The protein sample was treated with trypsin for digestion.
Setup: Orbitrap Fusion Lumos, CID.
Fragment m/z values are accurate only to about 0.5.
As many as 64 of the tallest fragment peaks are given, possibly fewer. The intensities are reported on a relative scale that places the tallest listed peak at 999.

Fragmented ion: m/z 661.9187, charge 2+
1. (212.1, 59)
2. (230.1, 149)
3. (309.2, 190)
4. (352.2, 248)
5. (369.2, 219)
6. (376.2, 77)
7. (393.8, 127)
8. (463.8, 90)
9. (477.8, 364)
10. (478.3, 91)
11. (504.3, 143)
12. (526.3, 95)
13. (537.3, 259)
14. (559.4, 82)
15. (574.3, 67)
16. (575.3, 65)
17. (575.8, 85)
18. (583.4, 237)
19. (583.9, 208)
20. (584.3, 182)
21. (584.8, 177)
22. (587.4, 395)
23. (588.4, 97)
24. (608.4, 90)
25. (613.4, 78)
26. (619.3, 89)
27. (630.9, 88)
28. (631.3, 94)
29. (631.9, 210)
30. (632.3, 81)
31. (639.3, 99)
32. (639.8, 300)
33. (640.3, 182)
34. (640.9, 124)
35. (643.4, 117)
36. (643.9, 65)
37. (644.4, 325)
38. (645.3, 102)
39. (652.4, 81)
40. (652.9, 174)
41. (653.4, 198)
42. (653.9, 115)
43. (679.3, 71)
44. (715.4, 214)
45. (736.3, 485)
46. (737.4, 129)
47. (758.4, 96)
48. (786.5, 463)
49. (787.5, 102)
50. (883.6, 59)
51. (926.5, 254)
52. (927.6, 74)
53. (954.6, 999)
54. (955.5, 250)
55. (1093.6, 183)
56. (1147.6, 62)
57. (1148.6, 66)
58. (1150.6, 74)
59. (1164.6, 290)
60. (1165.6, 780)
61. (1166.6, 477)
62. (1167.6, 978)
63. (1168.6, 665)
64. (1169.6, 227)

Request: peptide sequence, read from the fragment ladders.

A neutral mass of 1321.823 Da follows from the precursor at m/z 661.9187 with charge 2+.

y series, C-terminal end first, starting from the mass of water plus a proton (19.018):
y 369.2: +350.2 = a gap, left open
y 537.3: +168.1 = a mass that would fit A + P
y 608.4: +71.1 = A
y 679.3: +70.9 = A
y 736.3: +57.0 = G
From the final y ion to the whole peptide (MH+): 586.5 = K(+229.16) with the terminal +229.16

From a start of one proton (1.007), the b ions read from the N-terminal end:
b1 587.4: +586.4 = K(+229.16) with the terminal +229.16
b2 644.4: +57.0 = G
b3 715.4: +71.0 = A
b4 786.5: +71.1 = A
b5 883.6: +97.1 = P
b6 954.6: +71.0 = A
b8 1148.6: +194.0 = a mass that would fit G + H, or P + P
Remainder from the last b ion to MH+ minus water: 156.2 = R

These steps get as far as [TMT6plex]-K[TMT6plex]GAAPA{194.0}R, leaving the gaps open.

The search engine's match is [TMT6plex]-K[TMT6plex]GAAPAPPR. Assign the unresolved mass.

The gap of 194.0 is PP, calculated 194.106.
The whole peptide comes to 1321.824 Da, against 1321.823 measured.

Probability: 0.99
Annotation: y3 at 369.2, y5 at 537.3, y6 at 608.4, y7 at 679.3, y8 at 736.3, b1 at 587.4, b2 at 644.4, b3 at 715.4, b4 at 786.5, b4^2 at 393.8, b5 at 883.6, b6 at 954.6, b6^2 at 477.8, b7^2 at 526.3, b8 at 1148.6, y3-NH3 at 352.2, a1 at 559.4, a6 at 926.5, precursor-H2O^2 at 652.9, b1+i at 588.4, b2+i at 645.3, y8+i at 737.4, b4+i at 787.5, b6+i at 955.5